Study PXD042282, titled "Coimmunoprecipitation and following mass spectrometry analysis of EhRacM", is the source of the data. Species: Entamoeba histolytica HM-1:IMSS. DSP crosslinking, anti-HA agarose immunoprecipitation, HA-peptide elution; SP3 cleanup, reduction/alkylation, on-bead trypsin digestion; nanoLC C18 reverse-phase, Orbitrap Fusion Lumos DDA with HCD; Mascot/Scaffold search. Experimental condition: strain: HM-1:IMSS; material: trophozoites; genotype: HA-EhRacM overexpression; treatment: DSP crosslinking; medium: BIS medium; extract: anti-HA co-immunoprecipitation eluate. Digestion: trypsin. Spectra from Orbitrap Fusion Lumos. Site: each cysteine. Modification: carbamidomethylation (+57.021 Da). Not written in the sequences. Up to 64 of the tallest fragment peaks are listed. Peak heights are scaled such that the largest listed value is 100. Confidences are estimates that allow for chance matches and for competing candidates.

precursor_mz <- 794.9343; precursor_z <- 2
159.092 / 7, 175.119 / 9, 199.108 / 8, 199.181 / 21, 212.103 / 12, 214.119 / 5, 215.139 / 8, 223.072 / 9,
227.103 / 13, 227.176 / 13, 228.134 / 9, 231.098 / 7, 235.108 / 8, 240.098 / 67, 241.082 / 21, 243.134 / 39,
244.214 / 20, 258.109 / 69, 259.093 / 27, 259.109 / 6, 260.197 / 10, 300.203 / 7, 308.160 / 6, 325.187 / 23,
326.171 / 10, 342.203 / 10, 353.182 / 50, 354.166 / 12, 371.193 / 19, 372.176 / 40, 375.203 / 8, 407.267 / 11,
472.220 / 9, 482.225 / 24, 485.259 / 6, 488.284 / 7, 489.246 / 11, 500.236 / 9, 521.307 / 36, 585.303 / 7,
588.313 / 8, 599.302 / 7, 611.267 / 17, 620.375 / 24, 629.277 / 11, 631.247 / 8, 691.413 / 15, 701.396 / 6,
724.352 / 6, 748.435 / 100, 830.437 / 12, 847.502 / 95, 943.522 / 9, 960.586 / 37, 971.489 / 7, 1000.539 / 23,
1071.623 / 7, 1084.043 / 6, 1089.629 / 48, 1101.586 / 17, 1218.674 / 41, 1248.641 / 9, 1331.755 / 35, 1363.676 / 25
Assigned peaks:
260.197 y2 +LK
407.267 y3 +F
521.307 y4 +N
620.375 y5 +V
691.413 y6 +A
748.435 y7 +G
847.502 y8 +V
960.586 y9 +I
1089.629 y10 +E
1218.674 y11 +E
1331.755 y12 +L
258.109 b2 +EQ
371.193 b3 +L
500.236 b4 +E
629.277 b5 +E
1071.623 y10-H2O
240.098 b2-H2O
241.082 b2-NH3
353.182 b3-H2O
354.166 b3-NH3
482.225 b4-H2O
611.267 b5-H2O
724.352 b6-H2O
214.119 internal VN
215.139 internal LE-CO
228.134 internal VGA
231.098 internal EE-CO
243.134 internal LE
259.093 internal EE
342.203 internal EIV
372.176 internal LEE
375.203 internal NFL
485.259 internal LEEI
Best candidate: EQLEEIVGAVNFLK, almost certain, 99%
Calculated mass: 1587.8508 Da; Mass error: +2.0 ppm; Matched intensity: 73%; Protein: TLDc domain-containing protein (EHI_069730, C4M5P7); Residues: 63-76; Precursor neutral mass: 1587.854 Da; Order not shown by the fragments: E1-Q2, L13-K14